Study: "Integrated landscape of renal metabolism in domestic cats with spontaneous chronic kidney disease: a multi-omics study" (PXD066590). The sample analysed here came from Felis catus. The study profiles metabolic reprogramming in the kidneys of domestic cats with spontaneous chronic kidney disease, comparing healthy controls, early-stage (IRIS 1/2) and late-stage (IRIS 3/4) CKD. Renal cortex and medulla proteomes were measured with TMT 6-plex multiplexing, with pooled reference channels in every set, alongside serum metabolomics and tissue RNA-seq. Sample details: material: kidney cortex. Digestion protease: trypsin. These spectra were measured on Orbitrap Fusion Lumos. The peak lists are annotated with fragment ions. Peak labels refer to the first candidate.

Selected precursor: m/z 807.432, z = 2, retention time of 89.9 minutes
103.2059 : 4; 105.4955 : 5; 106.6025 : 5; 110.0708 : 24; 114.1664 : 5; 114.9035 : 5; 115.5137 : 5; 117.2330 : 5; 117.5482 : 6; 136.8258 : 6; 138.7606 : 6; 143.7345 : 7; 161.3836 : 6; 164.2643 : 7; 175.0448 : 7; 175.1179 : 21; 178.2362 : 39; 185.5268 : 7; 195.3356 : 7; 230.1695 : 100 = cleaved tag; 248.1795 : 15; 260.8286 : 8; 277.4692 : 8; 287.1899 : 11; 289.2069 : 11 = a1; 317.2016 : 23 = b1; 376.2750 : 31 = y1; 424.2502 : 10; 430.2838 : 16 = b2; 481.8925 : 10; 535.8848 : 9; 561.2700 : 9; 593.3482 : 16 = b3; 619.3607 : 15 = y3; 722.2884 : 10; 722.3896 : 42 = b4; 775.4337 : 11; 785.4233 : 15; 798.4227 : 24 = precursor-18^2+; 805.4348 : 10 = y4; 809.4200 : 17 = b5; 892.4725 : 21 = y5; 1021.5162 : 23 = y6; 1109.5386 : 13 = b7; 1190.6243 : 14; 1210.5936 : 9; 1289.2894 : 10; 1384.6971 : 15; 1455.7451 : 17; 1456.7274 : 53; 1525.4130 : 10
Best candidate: [TMT6plex]-SLYESWNEK[TMT6plex]
Estimated probability: 0.99
Modified residues: a TMT 6/10/11-plex tag on the N-terminus and a TMT 6/10/11-plex tag on K9
Formula: C68[13C]8H114N14[15N]2O22
Theoretical neutral mass: 1612.8503 Da
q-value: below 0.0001
From protein: Folate hydrolase 1 (FOLH1, A0ABI7Y0K5)
Residues: 493-501
Protein's organism: Felis catus
Neutral mass: 1612.849 Da
Order taken from the database: none